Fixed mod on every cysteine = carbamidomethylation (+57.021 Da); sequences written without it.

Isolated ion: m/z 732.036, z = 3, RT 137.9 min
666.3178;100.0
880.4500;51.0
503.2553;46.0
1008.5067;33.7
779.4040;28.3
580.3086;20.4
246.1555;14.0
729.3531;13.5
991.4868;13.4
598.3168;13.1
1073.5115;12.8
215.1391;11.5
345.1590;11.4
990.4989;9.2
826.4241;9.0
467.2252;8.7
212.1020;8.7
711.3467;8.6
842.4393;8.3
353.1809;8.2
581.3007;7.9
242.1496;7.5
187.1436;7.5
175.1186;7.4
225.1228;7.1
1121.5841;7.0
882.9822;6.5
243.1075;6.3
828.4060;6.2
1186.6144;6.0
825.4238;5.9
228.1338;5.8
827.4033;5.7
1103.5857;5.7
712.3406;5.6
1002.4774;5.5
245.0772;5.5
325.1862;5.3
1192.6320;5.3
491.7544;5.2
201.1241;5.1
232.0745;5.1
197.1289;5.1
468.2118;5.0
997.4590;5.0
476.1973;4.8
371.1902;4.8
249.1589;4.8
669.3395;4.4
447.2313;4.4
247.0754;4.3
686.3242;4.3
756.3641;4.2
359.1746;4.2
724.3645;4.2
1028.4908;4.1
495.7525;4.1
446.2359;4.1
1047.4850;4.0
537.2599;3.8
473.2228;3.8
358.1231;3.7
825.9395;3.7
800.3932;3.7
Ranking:
1. ELQNLMLCALQTIYGAEAR [high]
Chemical formula: C94H156N26O30S2; Calculated monoisotopic mass: 2193.0922 Da; Explained intensity: 80%; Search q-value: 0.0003; Specificity: one end was not made by the enzyme
Peak identities:
| m/z | ion |
|---|---|
| 175.1186 | y(1) |
| 246.1555 | y(2) |
| 446.2359 | y(4) |
| 503.2553 | y(5) |
| 666.3178 | y(6) |
| 779.4040 | y(7) |
| 880.4500 | y(8) |
| 1008.5067 | y(9) |
| 1121.5841 | y(10) |
| 1192.6320 | y(11) |
| 371.1902 | b(3) |
| 598.3168 | b(5) |
| 729.3531 | b(6) |
| 842.4393 | b(7) |
| 1002.4774 | b(8) |
| 1073.5115 | b(9) |
| 990.4989 | y(9)-H2O |
| 991.4868 | y(9)-NH3 |
| 495.7525 | y(9)-H2O²⁺ |
| 1103.5857 | y(10)-H2O |
| 724.3645 | y(13)-H2O²⁺ |
| 225.1228 | b(2)-H2O |
| 353.1809 | b(3)-H2O |
| 467.2252 | b(4)-H2O |
| 468.2118 | b(4)-NH3 |
| 580.3086 | b(5)-H2O |
| 581.3007 | b(5)-NH3 |
| 711.3467 | b(6)-H2O |
| 712.3406 | b(6)-NH3 |
| 825.4238 | b(7)-NH3 |
| 215.1391 | a(2) |
| 228.1338 | internal NL |
| 232.0745 | internal CA |
| 242.1496 | internal LQ |
| 243.1075 | internal QN |
| 345.1590 | internal LCA |
| 359.1746 | internal NLM |
| 476.1973 | internal MLCA |

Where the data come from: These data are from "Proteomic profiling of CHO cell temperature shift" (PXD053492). The sample was sourced from Cricetulus griseus. Conditions of this sample: strain: CHO-K1 (monoclonal antibody producing); material: cells; medium: SFM-II; treatment: temperature shift to 31 °C. Protein cleavage by trypsin. Recorded with HCD fragmentation (instrument: Orbitrap Eclipse).